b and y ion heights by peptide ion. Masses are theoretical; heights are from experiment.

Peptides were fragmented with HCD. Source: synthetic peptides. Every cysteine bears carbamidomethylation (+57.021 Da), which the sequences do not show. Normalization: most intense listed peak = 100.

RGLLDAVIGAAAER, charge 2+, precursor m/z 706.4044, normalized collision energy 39
175.12 Th, 100 (y1);
555.32 Th, 57 (b5);
857.48 Th, 54 (y9);
448.27 Th, 14 (b9^2);
972.51 Th, 13 (y10);
626.36 Th, 12 (b6);
1255.70 Th, 12 (y13);
687.38 Th, 11 (y7);
574.29 Th, 11 (y6);
895.54 Th, 10 (b9);
1237.69 Th, 10 (b13);
786.45 Th, 8 (y8);
966.57 Th, 7 (b10);
1085.59 Th, 7 (y11);
440.30 Th, 6 (b4);
1037.61 Th, 5 (b11);
1108.65 Th, 4 (b12);
419.76 Th, 4 (b8^2);
483.79 Th, 4 (b10^2);
1198.68 Th, 4 (y12);
838.51 Th, 4 (b8);
517.27 Th, 4 (y5);
446.24 Th, 4 (y4);
304.16 Th, 3 (y2);
363.22 Th, 3 (b7^2);
375.20 Th, 2 (y3);
327.21 Th, 2 (b3);
519.31 Th, 1 (b11^2);
214.13 Th, 1 (b2)

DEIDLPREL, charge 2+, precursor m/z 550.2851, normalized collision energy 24
742.41 Th, 100 (y6);
514.30 Th, 85 (y4);
245.08 Th, 74 (b2);
855.49 Th, 59 (y7);
627.38 Th, 33 (y5);
473.19 Th, 26 (b4);
428.25 Th, 21 (y7^2);
586.27 Th, 18 (b5);
358.16 Th, 16 (b3);
132.10 Th, 6 (y1);
484.74 Th, 5 (b8^2);
968.47 Th, 4 (b8);
417.25 Th, 3 (y3);
839.43 Th, 3 (b7);
314.19 Th, 1 (y5^2)

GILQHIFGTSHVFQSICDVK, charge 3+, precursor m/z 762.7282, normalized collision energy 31
147.11 Th, 100 (y1);
996.48 Th, 95 (y8);
246.18 Th, 87 (y2);
721.35 Th, 49 (y6);
596.32 Th, 49 (b11^2);
171.11 Th, 46 (b2);
1095.55 Th, 42 (y9);
521.24 Th, 35 (y4);
284.20 Th, 33 (b3);
1054.57 Th, 32 (b10);
549.31 Th, 29 (b5);
812.89 Th, 28 (y14^2);
849.41 Th, 24 (y7);
361.21 Th, 16 (y3);
662.40 Th, 15 (b6);
937.96 Th, 14 (y16^2);
783.41 Th, 14 (b14^2);
645.85 Th, 12 (b12^2)

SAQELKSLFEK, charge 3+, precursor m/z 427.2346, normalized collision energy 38
147.11 Th, 100 (y1);
623.34 Th, 69 (y5);
423.22 Th, 58 (y3);
159.08 Th, 51 (b2);
276.16 Th, 35 (y2);
751.43 Th, 30 (y6);
536.31 Th, 23 (y4);
864.52 Th, 18 (y7);
993.56 Th, 11 (y8);
416.18 Th, 7 (b4);
744.39 Th, 7 (b7);
287.14 Th, 6 (b3)

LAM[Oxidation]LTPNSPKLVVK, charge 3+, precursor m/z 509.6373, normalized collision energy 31
491.31 Th, 100 (y9^2);
541.83 Th, 58 (y10^2);
981.61 Th, 55 (y9);
185.13 Th, 33 (b2);
671.89 Th, 30 (y12^2);
598.37 Th, 30 (y11^2);
332.16 Th, 23 (b3);
147.11 Th, 21 (y1);
707.41 Th, 20 (y13^2);
683.48 Th, 14 (y6);
246.18 Th, 11 (y2);
1082.66 Th, 10 (y10);
770.51 Th, 8 (y7);
884.56 Th, 5 (y8);
342.24 Th, 5 (y6^2);
345.25 Th, 4 (y3);
546.30 Th, 3 (b5);
1195.74 Th, 3 (y11);
458.33 Th, 3 (y4);
442.78 Th, 3 (y8^2);
385.76 Th, 3 (y7^2);
445.25 Th, 2 (b4);
535.29 Th, 2 (b10^2);
591.83 Th, 1 (b11^2);
586.43 Th, 1 (y5);
173.13 Th, 1 (y3^2);
1069.57 Th, 1 (b10);
643.35 Th, 1 (b6)

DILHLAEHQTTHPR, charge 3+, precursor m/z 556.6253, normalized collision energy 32
663.84 Th, 100 (y11^2);
595.31 Th, 97 (y10^2);
611.33 Th, 85 (y5);
229.12 Th, 52 (b2);
739.38 Th, 49 (y6);
720.38 Th, 48 (y12^2);
272.17 Th, 37 (y2);
1076.52 Th, 37 (y9);
538.77 Th, 35 (y9^2);
510.28 Th, 32 (y4);
438.73 Th, 30 (y7^2);
479.26 Th, 28 (b4);
792.43 Th, 27 (b7);
876.44 Th, 20 (y7);
409.23 Th, 19 (y3);
592.35 Th, 15 (b5);
465.25 Th, 14 (b8^2);
1189.61 Th, 13 (y10);
663.38 Th, 10 (b6);
175.12 Th, 10 (y1);
929.48 Th, 9 (b8);
1005.49 Th, 9 (y8);
529.27 Th, 8 (b9^2);
342.20 Th, 3 (b3);
370.20 Th, 3 (y6^2)

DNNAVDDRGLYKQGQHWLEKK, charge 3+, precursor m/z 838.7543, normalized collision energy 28
275.21 Th, 100 (y2);
147.11 Th, 98 (y1);
1120.53 Th, 95 (b19^2);
415.16 Th, 70 (b4);
1184.58 Th, 68 (b20^2);
1050.55 Th, 67 (y17^2);
230.08 Th, 64 (b2);
943.51 Th, 58 (y15^2);
745.36 Th, 54 (b13^2);
906.42 Th, 47 (b16^2);
1001.02 Th, 44 (y16^2);
1025.55 Th, 42 (y8);
885.99 Th, 41 (y14^2);
344.12 Th, 41 (b3);
703.41 Th, 41 (y5);
1056.01 Th, 36 (b18^2);
1086.07 Th, 32 (y18^2);
1153.61 Th, 28 (y9);
404.25 Th, 28 (y3);
641.36 Th, 26 (y10^2);
1143.09 Th, 26 (y19^2);
999.46 Th, 25 (b17^2);
577.31 Th, 23 (y9^2);
517.33 Th, 20 (y4);
840.47 Th, 20 (y6)

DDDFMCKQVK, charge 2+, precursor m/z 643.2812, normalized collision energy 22
528.25 Th, 100 (y8^2);
585.77 Th, 57 (y9^2);
470.74 Th, 47 (y7^2);
346.09 Th, 25 (b3);
1139.45 Th, 25 (b9);
662.37 Th, 25 (y5);
147.11 Th, 23 (y1);
793.41 Th, 22 (y6);
493.16 Th, 14 (b4);
1040.38 Th, 11 (b8);
374.24 Th, 9 (y3);
246.18 Th, 9 (y2);
231.06 Th, 8 (b2);
502.33 Th, 8 (y4);
940.47 Th, 8 (y7);
624.20 Th, 7 (b5);
520.69 Th, 6 (b8^2);
1055.50 Th, 5 (y8);
784.23 Th, 4 (b6);
912.32 Th, 3 (b7);
397.21 Th, 3 (y6^2);
570.23 Th, 3 (b9^2)